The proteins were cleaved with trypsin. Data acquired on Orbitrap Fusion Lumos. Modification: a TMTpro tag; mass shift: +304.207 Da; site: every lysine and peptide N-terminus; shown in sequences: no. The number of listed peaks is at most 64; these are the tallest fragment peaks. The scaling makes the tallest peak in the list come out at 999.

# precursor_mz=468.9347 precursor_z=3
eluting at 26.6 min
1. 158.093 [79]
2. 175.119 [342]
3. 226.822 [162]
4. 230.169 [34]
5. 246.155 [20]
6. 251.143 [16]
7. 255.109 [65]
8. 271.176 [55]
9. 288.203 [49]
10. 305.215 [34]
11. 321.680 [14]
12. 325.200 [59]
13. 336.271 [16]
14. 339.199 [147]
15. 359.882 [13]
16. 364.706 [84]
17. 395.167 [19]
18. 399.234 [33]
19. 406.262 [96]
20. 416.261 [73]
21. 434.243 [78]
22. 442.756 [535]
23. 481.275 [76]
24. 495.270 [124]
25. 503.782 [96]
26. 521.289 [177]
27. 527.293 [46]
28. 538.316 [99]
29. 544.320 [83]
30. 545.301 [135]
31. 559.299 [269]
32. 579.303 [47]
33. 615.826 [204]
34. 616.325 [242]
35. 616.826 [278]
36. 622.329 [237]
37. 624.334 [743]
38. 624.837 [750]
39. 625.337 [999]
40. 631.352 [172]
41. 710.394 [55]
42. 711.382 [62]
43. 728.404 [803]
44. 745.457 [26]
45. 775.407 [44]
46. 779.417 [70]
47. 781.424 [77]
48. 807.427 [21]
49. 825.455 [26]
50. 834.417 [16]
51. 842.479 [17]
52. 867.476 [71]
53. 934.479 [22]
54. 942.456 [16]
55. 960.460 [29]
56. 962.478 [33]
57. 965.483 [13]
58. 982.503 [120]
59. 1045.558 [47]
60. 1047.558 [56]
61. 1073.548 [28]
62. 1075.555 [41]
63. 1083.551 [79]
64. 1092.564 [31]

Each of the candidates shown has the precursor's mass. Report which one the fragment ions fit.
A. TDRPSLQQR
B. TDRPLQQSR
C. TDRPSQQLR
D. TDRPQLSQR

(C)
Matched b and y ions per candidate: 9 for A, 8 for B, 13 for C and 8 for D.

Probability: 0.99
Annotation: 158.093 y1-NH3 | 175.119 y1 | 271.176 y2-NH3 | 288.203 y2 | 305.215 whole tag | 339.199 b3^2 | 364.706 y6^2 | 399.234 y3-NH3 | 406.262 b1 | 416.261 y3 | 434.243 y7-NH3^2 | 442.756 y7^2 | 495.270 b6^2 | 521.289 b2 | 527.293 y4-NH3 | 544.320 y4 | 559.299 b7^2 | 631.352 y5 | 710.394 y6-H2O | 711.382 y6-NH3 | 728.404 y6 | 867.476 y7-NH3 | 982.503 y8-NH3